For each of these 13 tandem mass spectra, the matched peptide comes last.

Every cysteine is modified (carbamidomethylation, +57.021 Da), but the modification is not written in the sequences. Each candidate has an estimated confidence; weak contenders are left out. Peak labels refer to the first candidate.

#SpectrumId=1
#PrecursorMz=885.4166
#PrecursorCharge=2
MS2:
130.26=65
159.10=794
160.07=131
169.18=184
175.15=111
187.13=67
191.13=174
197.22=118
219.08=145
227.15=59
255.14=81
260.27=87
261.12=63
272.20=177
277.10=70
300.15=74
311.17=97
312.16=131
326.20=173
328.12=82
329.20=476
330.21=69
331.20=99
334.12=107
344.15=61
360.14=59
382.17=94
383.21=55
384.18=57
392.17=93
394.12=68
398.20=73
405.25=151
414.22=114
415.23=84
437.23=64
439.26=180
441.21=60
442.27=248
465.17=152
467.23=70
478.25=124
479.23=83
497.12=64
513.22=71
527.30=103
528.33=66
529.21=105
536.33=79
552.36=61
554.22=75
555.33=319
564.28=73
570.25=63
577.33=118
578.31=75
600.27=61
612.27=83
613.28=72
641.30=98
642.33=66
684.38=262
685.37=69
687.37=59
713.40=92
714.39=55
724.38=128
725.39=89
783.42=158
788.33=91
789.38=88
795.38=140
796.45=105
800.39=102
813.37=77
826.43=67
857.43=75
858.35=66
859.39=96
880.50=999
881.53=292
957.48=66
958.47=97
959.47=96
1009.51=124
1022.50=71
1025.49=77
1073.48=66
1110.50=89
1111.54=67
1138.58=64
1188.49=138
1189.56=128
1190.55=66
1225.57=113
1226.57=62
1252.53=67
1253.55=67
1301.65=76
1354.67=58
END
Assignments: immonium W = 159.10, a2 = 191.13, b2 = 219.08, y2 = 260.27, y3 = 331.20, b3 = 405.25, y4 = 478.25, y5 = 641.30, y6 = 788.33, y7 = 859.39, y8 = 1022.50, y10 = 1252.53
Leading candidate: AFWLDDYAFYM(ox)ALK
Conf.: highly likely
Species: Trichodesmium erythraeum

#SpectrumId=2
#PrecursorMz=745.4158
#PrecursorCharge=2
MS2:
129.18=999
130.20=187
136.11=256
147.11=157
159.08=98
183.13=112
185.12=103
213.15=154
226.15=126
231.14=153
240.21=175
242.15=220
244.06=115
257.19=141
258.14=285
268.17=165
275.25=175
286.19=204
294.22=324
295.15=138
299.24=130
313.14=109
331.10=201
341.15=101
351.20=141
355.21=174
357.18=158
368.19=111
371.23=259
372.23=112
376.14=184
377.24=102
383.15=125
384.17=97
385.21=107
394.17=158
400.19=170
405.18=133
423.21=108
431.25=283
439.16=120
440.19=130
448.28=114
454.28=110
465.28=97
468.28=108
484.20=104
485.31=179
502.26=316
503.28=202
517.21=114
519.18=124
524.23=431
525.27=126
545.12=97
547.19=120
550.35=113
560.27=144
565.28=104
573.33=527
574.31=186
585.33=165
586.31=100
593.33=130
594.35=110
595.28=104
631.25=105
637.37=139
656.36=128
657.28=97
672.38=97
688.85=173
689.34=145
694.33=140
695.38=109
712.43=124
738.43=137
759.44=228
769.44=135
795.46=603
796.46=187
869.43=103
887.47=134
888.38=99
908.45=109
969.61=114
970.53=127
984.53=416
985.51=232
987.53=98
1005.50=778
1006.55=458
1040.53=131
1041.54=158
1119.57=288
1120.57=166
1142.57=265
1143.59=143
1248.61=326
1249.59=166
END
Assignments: y1-H2O = 129.18, y1 = 147.11, b2 = 242.15, y2 = 294.22, b3 = 371.23, y3-H2O = 405.18, y3 = 423.21, b4-NH3 = 468.28, b4 = 485.31, y4 = 524.23, y4 iso1 = 525.27, y10++ = 560.27, b5-NH3 = 565.28, y5 = 637.37, y12++ = 688.85, y6 = 738.43, y7 = 795.46, y7 iso1 = 796.46, y8 = 908.45, y9-H2O = 987.53, y9 = 1005.50, y9 iso1 = 1006.55, y10 = 1119.57, y10 iso1 = 1120.57, y11 = 1248.61, y11 iso1 = 1249.59
Leading candidate: IKENPIGTITEFK
Conf.: almost certain
Species: Trichodesmium erythraeum

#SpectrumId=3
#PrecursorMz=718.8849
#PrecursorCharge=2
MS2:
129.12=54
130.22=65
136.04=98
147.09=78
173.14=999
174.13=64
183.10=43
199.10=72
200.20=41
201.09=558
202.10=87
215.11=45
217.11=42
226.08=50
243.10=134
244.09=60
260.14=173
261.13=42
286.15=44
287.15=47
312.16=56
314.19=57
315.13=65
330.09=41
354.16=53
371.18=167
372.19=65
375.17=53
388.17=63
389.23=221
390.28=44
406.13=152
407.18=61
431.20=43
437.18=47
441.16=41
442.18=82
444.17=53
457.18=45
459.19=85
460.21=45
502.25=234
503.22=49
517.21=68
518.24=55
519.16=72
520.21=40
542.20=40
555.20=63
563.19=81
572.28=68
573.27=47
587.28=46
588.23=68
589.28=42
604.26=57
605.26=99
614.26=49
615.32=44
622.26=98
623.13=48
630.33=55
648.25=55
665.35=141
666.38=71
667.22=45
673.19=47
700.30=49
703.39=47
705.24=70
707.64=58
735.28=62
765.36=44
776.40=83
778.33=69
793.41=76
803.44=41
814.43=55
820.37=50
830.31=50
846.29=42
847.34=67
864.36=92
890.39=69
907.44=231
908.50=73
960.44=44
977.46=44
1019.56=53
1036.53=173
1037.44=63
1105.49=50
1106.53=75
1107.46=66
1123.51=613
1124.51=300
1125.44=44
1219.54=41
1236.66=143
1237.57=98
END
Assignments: y1-H2O = 129.12, immonium Y = 136.04, y1 = 147.09, a2 = 173.14, b2-H2O = 183.10, b2 = 201.09, y2-NH3 = 243.10, y2 = 260.14, a3 = 286.15, b3 = 314.19, y3-H2O = 371.18, y3 = 389.23, y3 iso1 = 390.28, y4 = 502.25, y4 iso1 = 503.22, y5 = 665.35, y5 iso1 = 666.38, y6-NH3 = 776.40, y6 = 793.41, y7-NH3 = 890.39, y7 = 907.44, y7 iso1 = 908.50, y8-NH3 = 1019.56, y8 = 1036.53, y8 iso1 = 1037.44, y9-H2O = 1105.49, y9-NH3 = 1106.53, y9-NH3 iso1 = 1107.46, y9 = 1123.51, y9 iso1 = 1124.51, y10 = 1236.66, y10 iso1 = 1237.57
Leading candidate: SIISENQYLELK
Conf.: almost certain
Species: Trichodesmium erythraeum

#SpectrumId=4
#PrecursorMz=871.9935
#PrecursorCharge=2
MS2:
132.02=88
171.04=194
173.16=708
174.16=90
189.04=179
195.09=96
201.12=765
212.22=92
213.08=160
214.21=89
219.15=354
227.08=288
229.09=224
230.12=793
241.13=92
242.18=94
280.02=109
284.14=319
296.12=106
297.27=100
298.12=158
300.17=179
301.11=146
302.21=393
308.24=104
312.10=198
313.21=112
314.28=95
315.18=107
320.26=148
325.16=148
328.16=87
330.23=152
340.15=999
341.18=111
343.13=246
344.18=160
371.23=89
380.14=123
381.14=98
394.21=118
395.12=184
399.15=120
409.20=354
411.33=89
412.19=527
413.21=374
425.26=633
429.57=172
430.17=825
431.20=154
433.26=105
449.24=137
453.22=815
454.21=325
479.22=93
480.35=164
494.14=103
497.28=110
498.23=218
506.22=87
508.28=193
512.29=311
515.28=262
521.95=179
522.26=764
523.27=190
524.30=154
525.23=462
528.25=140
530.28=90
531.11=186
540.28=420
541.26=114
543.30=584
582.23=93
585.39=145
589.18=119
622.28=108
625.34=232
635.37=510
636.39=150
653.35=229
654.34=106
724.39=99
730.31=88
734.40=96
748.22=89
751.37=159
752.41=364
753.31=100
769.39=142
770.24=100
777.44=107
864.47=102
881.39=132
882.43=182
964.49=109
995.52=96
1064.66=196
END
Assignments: y1 = 132.02, a2 = 173.16, b2 = 201.12, y2 = 219.15, b3-H2O = 284.14, b3 = 302.21, y3 = 320.26, b4-H2O = 412.19, b4 = 430.17, y4 = 449.24, a5 = 515.28, b5-H2O = 525.23, y5-H2O = 530.28, b5 = 543.30, b6-H2O = 622.28, b7-H2O = 751.37, b7-NH3 = 752.41, b7-NH3 iso1 = 753.31, b7 = 769.39, b8-H2O = 864.47, b8 = 882.43, b9 = 995.52
Leading candidate: SITQIPELLSIVETSL
Conf.: almost certain
Species: Trichodesmium erythraeum

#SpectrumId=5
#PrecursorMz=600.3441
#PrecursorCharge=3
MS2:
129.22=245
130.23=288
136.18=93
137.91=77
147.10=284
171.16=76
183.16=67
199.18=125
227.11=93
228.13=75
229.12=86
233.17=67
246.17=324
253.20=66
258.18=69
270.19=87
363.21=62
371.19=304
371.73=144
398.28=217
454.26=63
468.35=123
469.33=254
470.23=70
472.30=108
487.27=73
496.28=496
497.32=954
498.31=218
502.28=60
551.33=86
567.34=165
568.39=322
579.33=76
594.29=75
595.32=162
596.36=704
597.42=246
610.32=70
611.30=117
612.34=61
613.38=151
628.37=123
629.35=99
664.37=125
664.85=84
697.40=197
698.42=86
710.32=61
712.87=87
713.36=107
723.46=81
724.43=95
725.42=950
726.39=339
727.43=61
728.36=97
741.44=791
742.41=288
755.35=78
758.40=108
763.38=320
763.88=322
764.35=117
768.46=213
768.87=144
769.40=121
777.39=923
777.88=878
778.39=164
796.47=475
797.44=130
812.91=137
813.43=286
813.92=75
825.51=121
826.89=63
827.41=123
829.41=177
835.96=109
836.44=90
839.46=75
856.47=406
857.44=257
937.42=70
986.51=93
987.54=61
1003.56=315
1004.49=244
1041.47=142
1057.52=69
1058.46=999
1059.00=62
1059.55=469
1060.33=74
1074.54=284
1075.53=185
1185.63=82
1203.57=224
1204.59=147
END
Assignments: y1 = 147.10, y2-NH3 = 229.12, y2 = 246.17, b2-NH3 = 253.20, b2 = 270.19, b7++ = 363.21, y6++ = 371.19, b4 = 398.28, y4-H2O = 454.26, a5 = 469.33, y4 = 472.30, b5 = 497.32, b5 iso1 = 498.31, y8++ = 502.28, a6 = 568.39, b6-NH3 = 579.33, b6 = 596.36, b6 iso1 = 597.42, y5-H2O = 610.32, y5-NH3 = 611.30, y5-NH3 iso1 = 612.34, y5 = 628.37, b12++ = 664.37, a7 = 697.40, b13++ = 713.36, y6-H2O = 723.46, y6-NH3 = 724.43, b7 = 725.42, b7 iso1 = 726.39, y6 = 741.44, y6 iso1 = 742.41, b14-H2O++ or a8 = 768.46, b14++ = 777.39, b8 = 796.47, b8 iso1 = 797.44, b15++ = 827.41, y7-NH3 = 839.46, y7 = 856.47, y7 iso1 = 857.44, y8-NH3 = 986.51, y8-NH3 iso1 = 987.54, y8 = 1003.56, y8 iso1 = 1004.49, y9-NH3 = 1057.52, b10 = 1058.46, y9 = 1074.54, y9 iso1 = 1075.53, y10-H2O = 1185.63, y10 = 1203.57, y10 iso1 = 1204.59
Leading candidate: RLGAVVEAFDIRPEVK
Conf.: almost certain
Species: Trichodesmium erythraeum

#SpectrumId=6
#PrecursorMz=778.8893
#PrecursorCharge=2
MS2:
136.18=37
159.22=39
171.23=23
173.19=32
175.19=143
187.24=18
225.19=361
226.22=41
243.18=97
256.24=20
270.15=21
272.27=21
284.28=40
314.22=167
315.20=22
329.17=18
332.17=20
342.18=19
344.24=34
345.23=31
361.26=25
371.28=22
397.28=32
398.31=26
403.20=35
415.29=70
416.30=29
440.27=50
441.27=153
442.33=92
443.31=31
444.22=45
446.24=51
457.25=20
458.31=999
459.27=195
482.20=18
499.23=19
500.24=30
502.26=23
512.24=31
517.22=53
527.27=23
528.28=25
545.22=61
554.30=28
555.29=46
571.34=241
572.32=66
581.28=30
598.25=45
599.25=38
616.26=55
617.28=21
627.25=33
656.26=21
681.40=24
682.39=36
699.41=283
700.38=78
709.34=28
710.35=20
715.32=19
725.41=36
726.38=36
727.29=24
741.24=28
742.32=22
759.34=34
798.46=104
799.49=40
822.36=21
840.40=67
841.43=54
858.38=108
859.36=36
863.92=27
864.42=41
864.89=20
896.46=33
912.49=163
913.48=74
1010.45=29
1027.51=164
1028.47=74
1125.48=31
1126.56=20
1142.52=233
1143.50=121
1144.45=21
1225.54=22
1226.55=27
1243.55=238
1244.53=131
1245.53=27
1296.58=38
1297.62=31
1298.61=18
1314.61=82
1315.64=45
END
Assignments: immonium W = 159.22, y1 = 175.19, b2-H2O = 225.19, b2 = 243.18, b3 = 314.22, y2-NH3 = 344.24, y2 = 361.26, b4-H2O = 397.28, b4 = 415.29, y3-H2O = 440.27, y3-NH3 = 441.27, y3 = 458.31, y3 iso1 = 459.27, a5 = 502.26, b5-H2O = 512.24, y4-NH3 = 554.30, y4 = 571.34, y4 iso1 = 572.32, b6-H2O = 627.25, y5-H2O = 681.40, y5-NH3 = 682.39, y5 = 699.41, y5 iso1 = 700.38, b7-H2O = 741.24, b7 = 759.34, y6 = 798.46, y6 iso1 = 799.49, b8-H2O = 840.40, b8 = 858.38, b8 iso1 = 859.36, y7 = 912.49, y7 iso1 = 913.48, y8 = 1027.51, y8 iso1 = 1028.47, y9 = 1142.52, y9 iso1 = 1143.50, y10-H2O = 1225.54, y10-NH3 = 1226.55, y10 = 1243.55, y10 iso1 = 1244.53, y11-H2O = 1296.58, y11 = 1314.61, y11 iso1 = 1315.64
Leading candidate: (ac)-TVATDDNVQIPWR
Conf.: almost certain
Species: Trichodesmium erythraeum

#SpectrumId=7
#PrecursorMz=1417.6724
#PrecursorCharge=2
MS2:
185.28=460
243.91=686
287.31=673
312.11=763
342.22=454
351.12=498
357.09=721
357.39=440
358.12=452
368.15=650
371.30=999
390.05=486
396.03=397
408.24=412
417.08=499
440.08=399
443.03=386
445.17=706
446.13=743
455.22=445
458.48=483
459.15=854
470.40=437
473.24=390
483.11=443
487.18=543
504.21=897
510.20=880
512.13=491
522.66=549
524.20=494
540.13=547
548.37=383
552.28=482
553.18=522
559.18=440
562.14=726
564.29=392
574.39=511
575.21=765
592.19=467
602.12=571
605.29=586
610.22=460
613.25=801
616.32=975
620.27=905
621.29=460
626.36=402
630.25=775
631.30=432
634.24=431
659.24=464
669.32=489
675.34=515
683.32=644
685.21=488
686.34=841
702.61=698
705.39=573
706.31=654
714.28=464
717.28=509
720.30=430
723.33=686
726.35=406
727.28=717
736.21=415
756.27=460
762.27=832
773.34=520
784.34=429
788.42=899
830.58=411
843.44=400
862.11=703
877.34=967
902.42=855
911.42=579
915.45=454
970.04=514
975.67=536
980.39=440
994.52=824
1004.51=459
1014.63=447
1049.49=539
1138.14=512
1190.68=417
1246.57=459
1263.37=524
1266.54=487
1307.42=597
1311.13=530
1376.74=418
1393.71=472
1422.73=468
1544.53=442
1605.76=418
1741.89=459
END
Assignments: b3-H2O = 312.11, b4 = 445.17, y5 = 616.32, y6 = 717.28, y7 = 788.42, y8 = 902.42, y9 = 1049.49
Leading candidate: NSQDEYTFTINELTEFNATLDQIK
Conf.: highly likely
Species: Trichodesmium erythraeum

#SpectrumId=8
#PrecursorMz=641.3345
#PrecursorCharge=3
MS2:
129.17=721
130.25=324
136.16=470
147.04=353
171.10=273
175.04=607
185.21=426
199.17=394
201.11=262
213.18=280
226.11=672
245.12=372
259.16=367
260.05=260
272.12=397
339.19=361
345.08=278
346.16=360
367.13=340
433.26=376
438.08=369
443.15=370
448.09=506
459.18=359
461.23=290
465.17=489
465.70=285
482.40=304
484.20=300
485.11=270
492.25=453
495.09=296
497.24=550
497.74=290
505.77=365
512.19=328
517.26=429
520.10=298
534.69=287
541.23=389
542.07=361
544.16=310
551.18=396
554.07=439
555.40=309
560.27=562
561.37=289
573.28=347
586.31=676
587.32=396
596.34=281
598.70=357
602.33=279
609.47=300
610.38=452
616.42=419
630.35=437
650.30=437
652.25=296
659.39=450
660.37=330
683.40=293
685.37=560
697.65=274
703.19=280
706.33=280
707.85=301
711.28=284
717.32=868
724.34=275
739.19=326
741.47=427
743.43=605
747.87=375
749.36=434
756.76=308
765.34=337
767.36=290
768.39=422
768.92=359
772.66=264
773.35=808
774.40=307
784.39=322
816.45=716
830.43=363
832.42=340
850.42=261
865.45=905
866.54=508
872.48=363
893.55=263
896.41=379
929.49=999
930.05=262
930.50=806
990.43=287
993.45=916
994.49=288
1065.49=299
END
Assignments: y1 = 175.04, b8++ = 465.17, b4 = 492.25, y8++ = 497.24, y9++ = 554.07, y5 = 650.30, b6 = 717.32, y6 = 749.36, y13++ = 773.35, b7 = 816.45, y7 = 896.41, b8 = 929.49, y8 = 993.45, y8 iso1 = 994.49
Leading candidate: FKTDPQVLPM(ox)VSM(ox)QLR
Conf.: almost certain
Species: Trichodesmium erythraeum

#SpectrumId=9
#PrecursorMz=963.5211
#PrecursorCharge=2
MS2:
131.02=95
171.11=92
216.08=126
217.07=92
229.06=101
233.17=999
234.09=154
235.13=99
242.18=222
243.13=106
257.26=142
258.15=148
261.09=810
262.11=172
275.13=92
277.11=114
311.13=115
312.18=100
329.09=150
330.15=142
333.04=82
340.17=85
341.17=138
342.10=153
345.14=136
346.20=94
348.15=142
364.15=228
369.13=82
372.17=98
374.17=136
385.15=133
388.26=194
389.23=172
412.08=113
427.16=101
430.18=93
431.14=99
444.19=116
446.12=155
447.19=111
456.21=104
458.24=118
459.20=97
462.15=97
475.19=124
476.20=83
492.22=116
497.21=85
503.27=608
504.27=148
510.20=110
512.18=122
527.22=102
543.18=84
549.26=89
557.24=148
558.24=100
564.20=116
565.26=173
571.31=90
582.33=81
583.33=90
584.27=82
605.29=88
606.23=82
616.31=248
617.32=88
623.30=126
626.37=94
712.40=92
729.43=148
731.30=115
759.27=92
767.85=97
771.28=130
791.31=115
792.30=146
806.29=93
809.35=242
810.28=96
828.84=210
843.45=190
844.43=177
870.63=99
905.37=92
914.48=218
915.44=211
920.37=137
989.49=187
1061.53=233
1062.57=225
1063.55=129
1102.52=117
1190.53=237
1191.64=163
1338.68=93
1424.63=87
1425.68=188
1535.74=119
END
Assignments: a2 = 233.17, y2-NH3 = 258.15, b2 = 261.09, y2 = 275.13, b3 = 374.17, y3 = 388.26, y4 = 503.27, y4 iso1 = 504.27, b5-H2O = 571.31, y5 = 616.31, y5 iso1 = 617.32, y6-NH3 = 712.40, y6 = 729.43, y7 = 843.45, y8 = 914.48, y9 = 1061.53, y10 = 1190.53, y10 iso1 = 1191.64, y12 = 1424.63, y13-NH3 = 1535.74
Leading candidate: IFIQSFEFANLIDLQK
Conf.: almost certain
Species: Trichodesmium erythraeum

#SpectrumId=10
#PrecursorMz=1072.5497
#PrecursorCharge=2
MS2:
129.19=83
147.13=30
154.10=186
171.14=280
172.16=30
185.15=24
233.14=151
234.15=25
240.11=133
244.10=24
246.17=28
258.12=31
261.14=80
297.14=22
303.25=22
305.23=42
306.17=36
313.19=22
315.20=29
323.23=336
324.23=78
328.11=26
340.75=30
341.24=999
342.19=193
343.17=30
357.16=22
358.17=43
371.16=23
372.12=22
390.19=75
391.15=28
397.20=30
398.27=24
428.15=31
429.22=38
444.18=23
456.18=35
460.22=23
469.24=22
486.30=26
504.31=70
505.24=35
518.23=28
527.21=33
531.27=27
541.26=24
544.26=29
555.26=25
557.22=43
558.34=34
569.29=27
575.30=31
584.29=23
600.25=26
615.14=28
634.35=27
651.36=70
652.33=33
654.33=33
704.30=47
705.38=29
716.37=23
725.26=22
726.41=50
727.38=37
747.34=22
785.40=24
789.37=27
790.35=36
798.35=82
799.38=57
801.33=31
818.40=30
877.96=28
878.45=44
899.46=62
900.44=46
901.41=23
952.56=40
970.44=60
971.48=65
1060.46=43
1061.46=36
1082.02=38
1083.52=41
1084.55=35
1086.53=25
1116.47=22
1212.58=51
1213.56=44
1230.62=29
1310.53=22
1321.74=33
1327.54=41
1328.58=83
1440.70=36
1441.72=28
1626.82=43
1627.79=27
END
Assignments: y1-H2O = 129.19, y1 = 147.13, a2 = 233.14, y2 = 246.17, b2 = 261.14, y3 = 303.25, y5 = 504.31, b4 = 518.23, b5-H2O = 557.22, b5 = 575.30, y6-NH3 = 634.35, y6 = 651.36, y6 iso1 = 652.33, b6 = 704.30, y14++ = 785.40, a7 = 789.37, y7 = 798.35, y8 = 899.46, y8 iso1 = 900.44, y9-H2O = 952.56, y9 = 970.44, y10 = 1083.52, y10 iso1 = 1084.55, y11 = 1212.58, y11 iso1 = 1213.56, y12 = 1327.54, b12-H2O = 1328.58, y13 = 1440.70, y13 iso1 = 1441.72, y15 = 1626.82, y15 iso1 = 1627.79
Leading candidate: FLEKGEIDELATFFNSGVK
Conf.: almost certain

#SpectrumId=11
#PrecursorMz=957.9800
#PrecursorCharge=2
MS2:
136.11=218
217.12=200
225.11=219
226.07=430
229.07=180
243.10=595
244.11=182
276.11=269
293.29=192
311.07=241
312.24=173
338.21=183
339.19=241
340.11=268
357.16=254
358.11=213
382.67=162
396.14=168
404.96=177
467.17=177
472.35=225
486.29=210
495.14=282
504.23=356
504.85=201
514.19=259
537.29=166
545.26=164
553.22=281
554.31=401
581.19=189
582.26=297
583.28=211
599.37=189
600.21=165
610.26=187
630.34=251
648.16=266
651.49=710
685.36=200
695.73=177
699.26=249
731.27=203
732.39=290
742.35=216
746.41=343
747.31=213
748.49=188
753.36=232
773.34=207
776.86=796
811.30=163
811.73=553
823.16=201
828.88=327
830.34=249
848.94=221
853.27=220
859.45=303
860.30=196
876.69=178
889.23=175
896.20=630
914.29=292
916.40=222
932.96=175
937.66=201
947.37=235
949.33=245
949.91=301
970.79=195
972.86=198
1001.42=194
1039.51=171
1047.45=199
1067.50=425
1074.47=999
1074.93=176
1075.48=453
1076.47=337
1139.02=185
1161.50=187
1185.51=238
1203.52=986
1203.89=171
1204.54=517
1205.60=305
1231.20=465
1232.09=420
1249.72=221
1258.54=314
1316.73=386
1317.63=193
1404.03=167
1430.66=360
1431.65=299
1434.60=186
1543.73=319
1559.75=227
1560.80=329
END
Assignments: b2-H2O = 225.11, b2-NH3 = 226.07, b2 = 243.10, y2 = 276.11, b3-H2O = 338.21, b3-NH3 = 339.19, b4-H2O = 467.17, y4 = 504.23, b5-H2O = 581.19, b5-NH3 = 582.26, b5 = 599.37, y6 = 746.41, y6 iso1 = 747.31, y7 = 859.45, y7 iso1 = 860.30, precursor-NH3++ = 949.91, b9-NH3 = 1039.51, y9 = 1074.47, y10-H2O = 1185.51, y10 = 1203.52, y11 = 1316.73, y11 iso1 = 1317.63, y12 = 1430.66, y12 iso1 = 1431.65, y13 = 1559.75
Leading candidate: QNLENIESQINQVETR
Conf.: almost certain
Species: Trichodesmium erythraeum

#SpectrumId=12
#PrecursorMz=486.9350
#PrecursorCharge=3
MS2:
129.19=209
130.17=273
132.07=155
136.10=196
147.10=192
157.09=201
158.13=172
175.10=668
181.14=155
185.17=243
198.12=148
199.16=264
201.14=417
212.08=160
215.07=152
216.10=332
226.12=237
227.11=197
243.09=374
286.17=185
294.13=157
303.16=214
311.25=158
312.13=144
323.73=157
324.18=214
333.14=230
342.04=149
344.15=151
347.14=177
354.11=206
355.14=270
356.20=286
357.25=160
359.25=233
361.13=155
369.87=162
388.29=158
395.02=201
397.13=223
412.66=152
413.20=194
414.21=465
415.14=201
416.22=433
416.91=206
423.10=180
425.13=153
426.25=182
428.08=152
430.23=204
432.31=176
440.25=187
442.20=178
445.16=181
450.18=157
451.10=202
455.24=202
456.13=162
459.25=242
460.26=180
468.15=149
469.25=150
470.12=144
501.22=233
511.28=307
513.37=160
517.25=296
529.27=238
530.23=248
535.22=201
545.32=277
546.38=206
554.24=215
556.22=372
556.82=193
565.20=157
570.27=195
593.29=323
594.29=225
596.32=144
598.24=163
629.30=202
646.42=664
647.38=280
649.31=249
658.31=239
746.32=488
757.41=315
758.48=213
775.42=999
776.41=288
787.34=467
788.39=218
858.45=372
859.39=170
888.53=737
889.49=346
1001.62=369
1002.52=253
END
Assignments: y1-H2O = 157.09, y1 = 175.10, b2-H2O = 198.12, b2 = 216.10, y2-NH3 or b5++ = 286.17, y2 = 303.16, y6++ = 388.29, y3 = 416.22, y8++ = 501.22, y4 = 545.32, b5-NH3 = 554.24, y5 = 646.42, y5 iso1 = 647.38, y6 = 775.42, y6 iso1 = 776.41, y7 = 888.53, y7 iso1 = 889.49, y8 = 1001.62, y8 iso1 = 1002.52
Leading candidate: SQNQLLETELKR
Conf.: almost certain
Species: Trichodesmium erythraeum

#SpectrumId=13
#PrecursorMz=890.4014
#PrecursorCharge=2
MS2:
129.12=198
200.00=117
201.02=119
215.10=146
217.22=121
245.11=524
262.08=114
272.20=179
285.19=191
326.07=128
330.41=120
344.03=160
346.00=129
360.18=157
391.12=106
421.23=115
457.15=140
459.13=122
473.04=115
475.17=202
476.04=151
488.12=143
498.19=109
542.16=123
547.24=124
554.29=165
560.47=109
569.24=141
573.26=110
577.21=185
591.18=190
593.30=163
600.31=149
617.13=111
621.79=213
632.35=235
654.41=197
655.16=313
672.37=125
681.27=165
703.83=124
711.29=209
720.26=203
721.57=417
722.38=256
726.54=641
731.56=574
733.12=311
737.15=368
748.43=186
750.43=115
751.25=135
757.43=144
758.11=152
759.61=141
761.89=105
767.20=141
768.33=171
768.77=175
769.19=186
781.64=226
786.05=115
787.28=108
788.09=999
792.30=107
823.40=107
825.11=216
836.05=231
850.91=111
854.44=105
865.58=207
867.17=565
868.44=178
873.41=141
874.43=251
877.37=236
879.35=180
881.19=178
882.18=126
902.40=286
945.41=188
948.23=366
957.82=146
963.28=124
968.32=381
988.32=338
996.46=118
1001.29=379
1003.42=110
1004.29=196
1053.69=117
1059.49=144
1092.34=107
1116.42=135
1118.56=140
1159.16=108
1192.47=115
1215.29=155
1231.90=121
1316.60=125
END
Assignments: b2 = 245.11, y2 = 262.08, b3-H2O = 326.07, b3 = 344.03, y3 = 391.12, b4 = 459.13, y8++ = 498.19, y5 = 591.18, y6 = 720.26, b6-H2O = 767.20, y7 = 867.17, precursor-H2O++ = 881.19
Leading candidate: DEVDYYKFELSEDK
Conf.: almost certain

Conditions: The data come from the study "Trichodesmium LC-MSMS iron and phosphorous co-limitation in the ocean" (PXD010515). The material is from Trichodesmium erythraeum IMS101. Experimental condition: strain: IMS101. The protein sample was treated with trypsin for digestion. Tandem mass spectra were obtained on Orbitrap Fusion. Expect fragment mass errors of up to 0.5 m/z.